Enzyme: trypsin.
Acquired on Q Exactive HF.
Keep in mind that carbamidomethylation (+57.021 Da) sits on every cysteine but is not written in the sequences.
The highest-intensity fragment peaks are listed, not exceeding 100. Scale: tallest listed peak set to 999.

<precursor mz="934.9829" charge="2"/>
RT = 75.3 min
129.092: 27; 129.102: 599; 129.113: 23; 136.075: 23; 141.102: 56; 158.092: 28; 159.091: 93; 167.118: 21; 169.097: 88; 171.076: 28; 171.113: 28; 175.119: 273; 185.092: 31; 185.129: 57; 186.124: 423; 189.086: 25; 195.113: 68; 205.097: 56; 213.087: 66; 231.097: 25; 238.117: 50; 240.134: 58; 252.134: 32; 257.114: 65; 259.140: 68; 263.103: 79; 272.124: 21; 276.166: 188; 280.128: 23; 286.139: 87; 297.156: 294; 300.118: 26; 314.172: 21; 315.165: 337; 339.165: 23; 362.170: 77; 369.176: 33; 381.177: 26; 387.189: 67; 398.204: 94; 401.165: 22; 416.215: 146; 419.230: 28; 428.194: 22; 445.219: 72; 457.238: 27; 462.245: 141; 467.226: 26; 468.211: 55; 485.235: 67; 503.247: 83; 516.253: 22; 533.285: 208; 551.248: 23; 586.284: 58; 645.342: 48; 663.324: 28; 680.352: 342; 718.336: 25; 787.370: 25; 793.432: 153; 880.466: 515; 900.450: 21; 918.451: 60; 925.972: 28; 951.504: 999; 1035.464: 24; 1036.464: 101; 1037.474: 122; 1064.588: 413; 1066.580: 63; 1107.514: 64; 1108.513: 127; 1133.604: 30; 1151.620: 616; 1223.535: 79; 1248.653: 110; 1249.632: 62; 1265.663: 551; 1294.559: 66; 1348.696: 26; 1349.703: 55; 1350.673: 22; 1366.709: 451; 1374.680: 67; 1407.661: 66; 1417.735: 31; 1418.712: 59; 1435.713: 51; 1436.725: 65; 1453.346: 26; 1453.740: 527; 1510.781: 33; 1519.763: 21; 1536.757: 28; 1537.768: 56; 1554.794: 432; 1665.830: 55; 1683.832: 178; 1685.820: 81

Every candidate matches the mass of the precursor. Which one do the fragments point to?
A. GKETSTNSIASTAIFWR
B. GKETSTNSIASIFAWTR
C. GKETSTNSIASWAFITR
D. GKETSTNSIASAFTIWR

Selected: B, GKETSTNSIASIFAWTR. Per candidate, the matched b and y ions number 17 for A, 21 for B, 18 for C and 17 for D.

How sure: very high, 99%
Peak labels:
ion	m/z
y8	951.504
y10	1151.620
y11	1265.663
y13	1453.740
y7	880.466
y12	1366.709
y14	1554.794
b2	186.124
y9	1064.588
y5	680.352
b3	315.165
b3-H2O	297.156
y1	175.119
y4	533.285
y2	276.166
y15	1683.832
y6	793.432
b4	416.215
y3	462.245
b4-H2O	398.204
imm. W	159.091
b2-NH3	169.097
b5	503.247
y3-NH3	445.219
y2-NH3	259.140
b5-H2O	485.235
int. ET-H2O	213.087
y13-NH3	1436.725
b9	918.451
b6-H2O	586.284
int. IA	185.129
y14-NH3	1537.768
y15-H2O	1665.830
y10-H2O	1133.604
prec-H2O 2+	925.972
int. TS-H2O	171.076
int. ASIF	419.230
y1-NH3	158.092
y5-NH3	663.324
y12-H2O	1348.696
int. ET	231.097
b7	718.336
int. TS	189.086
imm. R	129.113
y4-NH3	516.253
b9-H2O	900.450